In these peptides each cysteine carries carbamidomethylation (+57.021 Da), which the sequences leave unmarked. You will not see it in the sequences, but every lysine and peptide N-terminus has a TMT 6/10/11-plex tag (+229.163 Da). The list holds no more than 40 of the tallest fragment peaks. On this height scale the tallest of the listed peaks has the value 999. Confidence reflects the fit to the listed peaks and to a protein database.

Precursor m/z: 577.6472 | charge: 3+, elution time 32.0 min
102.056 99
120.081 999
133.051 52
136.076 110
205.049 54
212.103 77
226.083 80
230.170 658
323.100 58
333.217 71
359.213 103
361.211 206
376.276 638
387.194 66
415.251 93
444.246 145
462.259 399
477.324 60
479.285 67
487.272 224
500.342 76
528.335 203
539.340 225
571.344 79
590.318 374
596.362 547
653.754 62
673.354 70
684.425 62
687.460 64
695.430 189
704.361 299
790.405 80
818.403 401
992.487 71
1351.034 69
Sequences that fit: {"MTQNNFAVGYK": "very strong, 99%"}
Intensity explained: 75% | Cleavages seen: 9 of 10 | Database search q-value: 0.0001
Fragment ions: Imm-F (120.081), Imm-Y (136.076), tag ion (230.170), a1 (333.217), b1 (361.211), y1 (376.276), b2-18 (444.246), b2 (462.259), y2 (539.340), b3 (590.318), y3 (596.362), y4 (695.430), b4 (704.361), a5 (790.405), b5 (818.403)

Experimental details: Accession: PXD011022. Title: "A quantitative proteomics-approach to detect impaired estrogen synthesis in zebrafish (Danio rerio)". The sample was prepared from Danio rerio. Experimental condition: material: testis; time: 21 days exposure. Proteins were subjected to digestion with trypsin. Instrument of acquisition: Q Exactive.